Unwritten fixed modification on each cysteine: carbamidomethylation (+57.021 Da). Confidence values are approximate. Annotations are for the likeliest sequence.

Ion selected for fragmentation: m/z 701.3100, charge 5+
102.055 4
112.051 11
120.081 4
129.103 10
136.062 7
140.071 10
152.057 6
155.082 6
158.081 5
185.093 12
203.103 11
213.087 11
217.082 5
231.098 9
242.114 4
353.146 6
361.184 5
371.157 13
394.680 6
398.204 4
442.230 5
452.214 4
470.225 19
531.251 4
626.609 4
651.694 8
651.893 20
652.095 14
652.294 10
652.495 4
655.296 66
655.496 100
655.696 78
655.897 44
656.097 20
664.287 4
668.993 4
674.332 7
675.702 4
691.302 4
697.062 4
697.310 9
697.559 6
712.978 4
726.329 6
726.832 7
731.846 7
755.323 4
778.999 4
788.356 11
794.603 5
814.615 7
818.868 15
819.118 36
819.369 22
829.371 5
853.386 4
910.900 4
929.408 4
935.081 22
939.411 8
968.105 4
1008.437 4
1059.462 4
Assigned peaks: 361.184: y3; 691.302: y7; 788.356: y8; 394.680: y8(2+); 674.332: y13(2+); 731.846: y14(2+); 853.386: y16(2+); 910.900: y17(2+); 939.411: y18(2+); 626.609: y18(3+); 755.323: y21(3+); 778.999: y22(3+); 935.081: y27(3+); 968.105: y28(3+); 655.296: y32(5+); 231.098: b2; 213.087: b2-18; 102.055: a1; 203.103: a2; 655.496: y32(5+) iso1; 655.696: y32(5+) iso2; 655.897: y32(5+) iso3
Shortlist:
1. ETPGSEVPGDKAAEEQGDDQDSEKSKPAGSDGER	90%
Mods: none | Molecular formula: C139H220N42O64 | From protein: Heterogeneous nuclear ribonucleoprotein U-like protein 2 (HNRNPUL2, Q1KMD3) | Position in protein: 164-197 | Order taken from the database: E1-T2, P3-E6, P8-A12, E14-Q16, D19-Q20, S22-K26, A28-D31, G32-R34

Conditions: Species sampled: Homo sapiens. Recorded for this sample: strain: K562; material: nuclear fraction; extract: total protein; method: nanoLC-MS/MS Q Exactive Plus, data-dependent. Peptide fragmentation: HCD.